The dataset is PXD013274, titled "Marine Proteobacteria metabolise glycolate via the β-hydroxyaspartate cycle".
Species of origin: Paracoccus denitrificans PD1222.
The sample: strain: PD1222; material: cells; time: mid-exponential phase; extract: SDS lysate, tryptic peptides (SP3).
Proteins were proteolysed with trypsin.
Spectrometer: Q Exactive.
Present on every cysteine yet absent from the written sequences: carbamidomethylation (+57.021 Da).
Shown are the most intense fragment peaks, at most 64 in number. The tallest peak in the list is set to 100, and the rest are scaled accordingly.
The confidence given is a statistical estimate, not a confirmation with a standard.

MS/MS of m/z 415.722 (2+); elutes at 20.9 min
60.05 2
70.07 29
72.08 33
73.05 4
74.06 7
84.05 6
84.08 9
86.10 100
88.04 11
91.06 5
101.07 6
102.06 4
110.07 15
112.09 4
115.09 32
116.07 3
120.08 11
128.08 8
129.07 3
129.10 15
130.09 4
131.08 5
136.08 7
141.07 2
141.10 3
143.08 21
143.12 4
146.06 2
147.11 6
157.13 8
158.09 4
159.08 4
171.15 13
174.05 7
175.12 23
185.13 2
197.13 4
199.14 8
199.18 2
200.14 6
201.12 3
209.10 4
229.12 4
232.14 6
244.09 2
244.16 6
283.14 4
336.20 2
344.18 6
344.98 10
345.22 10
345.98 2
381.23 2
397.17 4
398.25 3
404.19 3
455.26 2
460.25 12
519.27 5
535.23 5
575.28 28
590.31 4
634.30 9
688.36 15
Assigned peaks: 86.10: L/I immonium; 72.08: V immonium; 115.09: a2; 575.28: y5; 175.12: y1; 143.08: b2; 688.36: y6; 460.25: y4; 88.04: D immonium; 345.22: y3; 157.13: int. AI-CO; 229.12: int. ID; 158.09: y1-NH3; 112.09: R-NH3 immonium; 201.12: int. ID-CO; 185.13: int. AI
Ranking:
1. AAIDDVAR, probability 0.99
Mods: none; Molecular formula: C34H59N11O13; Cleavages seen: 5 of 7; Species: Paracoccus denitrificans; Neutral mass: 829.429 Da; Stretches of unproven order: V6-A7